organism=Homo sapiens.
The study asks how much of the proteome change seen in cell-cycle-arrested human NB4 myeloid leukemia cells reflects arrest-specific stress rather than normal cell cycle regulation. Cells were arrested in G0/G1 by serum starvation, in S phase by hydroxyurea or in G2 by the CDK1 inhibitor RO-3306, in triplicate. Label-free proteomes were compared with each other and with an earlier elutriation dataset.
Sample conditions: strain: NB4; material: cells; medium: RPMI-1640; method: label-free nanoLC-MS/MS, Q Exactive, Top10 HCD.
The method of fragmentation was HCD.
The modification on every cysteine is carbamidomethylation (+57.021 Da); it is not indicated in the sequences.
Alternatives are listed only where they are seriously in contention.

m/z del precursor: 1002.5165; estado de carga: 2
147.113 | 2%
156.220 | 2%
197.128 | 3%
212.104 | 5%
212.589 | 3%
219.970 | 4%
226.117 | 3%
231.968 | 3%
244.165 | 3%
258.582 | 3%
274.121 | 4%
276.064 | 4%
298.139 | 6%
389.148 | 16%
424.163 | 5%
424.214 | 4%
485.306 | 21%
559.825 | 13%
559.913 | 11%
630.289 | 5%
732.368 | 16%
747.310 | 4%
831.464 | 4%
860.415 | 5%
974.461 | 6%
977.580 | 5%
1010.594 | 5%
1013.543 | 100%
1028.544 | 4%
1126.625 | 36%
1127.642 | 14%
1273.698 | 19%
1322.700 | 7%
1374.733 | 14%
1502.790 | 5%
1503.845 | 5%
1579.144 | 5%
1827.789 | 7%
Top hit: LDCLQTFLPALSCPLQK (very high)
Modifications: only the fixed ones
Molecular formula: C89H146N22O26S2
Precursor error: -1.8 ppm
Share of listed intensity explained: 65%
From protein: Exportin-T (XPOT, O43592)
Position in protein: 681-697
Protein's organism: Homo sapiens
Measured neutral mass: 2003.018 Da
Residues whose order the peaks leave open: L1-C3, P9-L11, S12-C13, P14-Q16
Explained peaks:
m/z 147.113: y1
m/z 274.121: int CL
m/z 276.064: int DC
m/z 389.148: b3
m/z 485.306: y4
m/z 630.289: b5
m/z 732.368: y6
m/z 974.461: b8-NH3
m/z 1013.543: y9
m/z 1126.625: y10
m/z 1273.698: y11
m/z 1374.733: y12
m/z 1502.790: y13